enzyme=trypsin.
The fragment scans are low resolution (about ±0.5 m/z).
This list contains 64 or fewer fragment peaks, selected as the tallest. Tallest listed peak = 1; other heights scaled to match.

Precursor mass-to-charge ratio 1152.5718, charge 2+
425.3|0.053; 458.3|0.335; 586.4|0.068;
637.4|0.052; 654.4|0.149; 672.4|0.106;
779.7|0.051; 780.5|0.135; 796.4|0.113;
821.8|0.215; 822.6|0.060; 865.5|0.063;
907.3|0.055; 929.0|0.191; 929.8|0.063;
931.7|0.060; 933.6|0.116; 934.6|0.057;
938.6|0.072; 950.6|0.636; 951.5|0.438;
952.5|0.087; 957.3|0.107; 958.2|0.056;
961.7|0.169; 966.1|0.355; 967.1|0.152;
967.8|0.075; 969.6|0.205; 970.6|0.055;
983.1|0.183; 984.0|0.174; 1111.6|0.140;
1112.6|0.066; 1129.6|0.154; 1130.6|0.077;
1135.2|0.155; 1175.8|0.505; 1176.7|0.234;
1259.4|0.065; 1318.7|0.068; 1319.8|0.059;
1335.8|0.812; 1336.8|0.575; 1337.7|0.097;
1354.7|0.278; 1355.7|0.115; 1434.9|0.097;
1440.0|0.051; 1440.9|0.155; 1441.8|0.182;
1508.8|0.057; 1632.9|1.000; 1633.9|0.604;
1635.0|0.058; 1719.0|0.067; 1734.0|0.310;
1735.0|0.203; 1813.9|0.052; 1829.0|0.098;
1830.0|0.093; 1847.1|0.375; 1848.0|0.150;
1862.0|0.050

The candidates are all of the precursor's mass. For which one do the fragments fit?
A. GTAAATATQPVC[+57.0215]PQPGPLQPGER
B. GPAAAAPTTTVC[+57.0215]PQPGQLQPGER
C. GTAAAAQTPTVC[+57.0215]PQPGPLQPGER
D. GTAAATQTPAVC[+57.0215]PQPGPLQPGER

GTAAAAQTPTVC[+57.0215]PQPGPLQPGER, listed as C. In terms of matched b and y ions, the counts are 14 for A, 7 for B, 19 for C and 14 for D.

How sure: almost certain
Assignments:
y4 458.3
y5 586.4
y7 796.4
y9 950.6
y11 1175.8
y12 1335.8
y13 1434.9
y15 1632.9
y16 1734.0
y17 1862.0
y17 2+ 931.7
b8 672.4
b11 969.6
b12 1129.6
b14 1354.7
b16 1508.8
b18 1719.0
b19 1847.1
y9-NH3 933.6
y12-NH3 1318.7
b6-H2O 425.3
b8-H2O 654.4
b12-H2O 1111.6
b19-H2O 1829.0
y9-NH3 M+1 934.6
y9 M+1 951.5
b11 M+1 970.6
b12 M+1 1130.6
y11 M+1 1176.7
y12-NH3 M+1 1319.8
y12 M+1 1336.8
b14 M+1 1355.7
y15 M+1 1633.9
y16 M+1 1735.0
b19-H2O M+1 1830.0
b19 M+1 1848.0